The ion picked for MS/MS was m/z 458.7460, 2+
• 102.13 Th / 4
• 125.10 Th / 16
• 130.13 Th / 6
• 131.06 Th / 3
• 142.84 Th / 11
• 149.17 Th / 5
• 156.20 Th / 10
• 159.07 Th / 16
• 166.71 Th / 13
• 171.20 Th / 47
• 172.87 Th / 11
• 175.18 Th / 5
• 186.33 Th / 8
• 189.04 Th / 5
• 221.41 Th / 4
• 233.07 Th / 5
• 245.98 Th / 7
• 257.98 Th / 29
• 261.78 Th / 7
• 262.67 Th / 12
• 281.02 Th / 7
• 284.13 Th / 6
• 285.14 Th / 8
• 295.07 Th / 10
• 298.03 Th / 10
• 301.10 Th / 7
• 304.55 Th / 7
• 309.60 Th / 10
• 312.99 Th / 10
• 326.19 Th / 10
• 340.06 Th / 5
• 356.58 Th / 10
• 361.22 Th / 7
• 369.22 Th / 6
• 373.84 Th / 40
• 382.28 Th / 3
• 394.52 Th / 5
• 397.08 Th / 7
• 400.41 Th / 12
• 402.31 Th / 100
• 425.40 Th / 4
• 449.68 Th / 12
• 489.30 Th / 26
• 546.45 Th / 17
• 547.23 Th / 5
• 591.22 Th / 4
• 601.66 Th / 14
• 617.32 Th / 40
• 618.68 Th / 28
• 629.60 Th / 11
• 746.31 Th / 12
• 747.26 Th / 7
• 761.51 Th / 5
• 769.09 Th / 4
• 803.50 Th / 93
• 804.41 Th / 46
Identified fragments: 175.18 [y1 +R]; 361.22 [y3 +GE]; 489.30 [y4 +K]; 546.45 [y5 +G]; 617.32 [y6 +A]; 309.60 [y6++]; 746.31 [y7 +E]; 373.84 [y7++]; 803.50 [y8 +G]; 402.31 [y8++]; 171.20 [b2 +IG]; 449.68 [precursor-H2O++]; 747.26 [y7 13C]; 804.41 [y8 13C]
Interpretation: IGEAGKGER
Estimated confidence: high
Mods: none
Formula: C37H65N13O14
Precursor mass error: +0.1 ppm
Matched intensity: 55%
Cleavages seen: 7 of 8
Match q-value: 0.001
Protein: Glucanase (Ccel_0732, B8I7V4)
Neutral mass: 915.477 Da
Order not fixed by the main ion series: G7-E8

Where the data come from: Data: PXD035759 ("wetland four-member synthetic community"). Recorded for this sample: organism: Ruminiclostridium cellulolyticum + Desulfovibrio vulgaris + Methanospirillum hungatei + Methanosaeta concilii; strain: H10 + Hildenborough + JF-1 + GP6; material: cells (quad-culture cell pellet); medium: modified VM medium with 10 g/L cellulose. Digestion: trypsin. Data were collected with HCD fragmentation on LTQ Orbitrap Elite. Fragments were measured at unit resolution, so match them within 0.5 m/z.